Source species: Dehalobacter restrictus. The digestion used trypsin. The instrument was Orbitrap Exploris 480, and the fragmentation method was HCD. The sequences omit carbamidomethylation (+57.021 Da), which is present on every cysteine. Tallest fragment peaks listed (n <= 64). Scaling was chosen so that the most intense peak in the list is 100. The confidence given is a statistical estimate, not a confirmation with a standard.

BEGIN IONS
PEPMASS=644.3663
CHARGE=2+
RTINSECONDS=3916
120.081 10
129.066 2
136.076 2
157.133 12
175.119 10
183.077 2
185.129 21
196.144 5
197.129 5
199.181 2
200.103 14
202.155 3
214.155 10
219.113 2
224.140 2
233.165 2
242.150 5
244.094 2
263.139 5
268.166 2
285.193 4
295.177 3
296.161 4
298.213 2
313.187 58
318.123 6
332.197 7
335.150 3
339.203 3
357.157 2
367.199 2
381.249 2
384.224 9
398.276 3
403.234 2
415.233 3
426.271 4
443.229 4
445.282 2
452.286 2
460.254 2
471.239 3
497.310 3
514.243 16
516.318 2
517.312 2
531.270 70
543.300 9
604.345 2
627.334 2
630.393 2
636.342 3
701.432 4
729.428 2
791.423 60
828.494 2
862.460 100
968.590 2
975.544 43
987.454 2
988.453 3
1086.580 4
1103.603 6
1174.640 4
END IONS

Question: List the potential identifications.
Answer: IAQIAFIPVCR (confidence 0.99)

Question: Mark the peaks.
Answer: 120.081 [imm(F)] | 157.133 [a2] | 175.119 [y1] | 185.129 [b2] | 197.129 [internal-PV] | 200.103 [internal-AQ] | 214.155 [internal-QI-CO] | 219.113 [internal-AF] | 242.150 [internal-QI] | 285.193 [a3] | 295.177 [b3-H2O] | 296.161 [b3-NH3] | 313.187 [b3] | 318.123 [y2-NH3] | 332.197 [internal-IAF] | 335.150 [y2] | 357.157 [internal-PVC] | 384.224 [internal-AQIA] | 398.276 [a4] | 426.271 [b4] | 445.282 [internal-IAFI] | 460.254 [internal-QIAF] | 497.310 [b5] | 514.243 [y4-NH3] | 531.270 [y4] | 627.334 [y5-NH3] | 791.423 [y6] | 862.460 [y7] | 975.544 [y8] | 1086.580 [y9-NH3] | 1103.603 [y9] | 1174.640 [y10]

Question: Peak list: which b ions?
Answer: b2, b3, b4 and b5.

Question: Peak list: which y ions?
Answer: y1, y2, y4, y6, y7, y8, y9 and y10.

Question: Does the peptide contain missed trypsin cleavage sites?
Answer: No, none.

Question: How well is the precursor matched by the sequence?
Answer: Theoretical m/z 644.3657; mass error +0.9 ppm.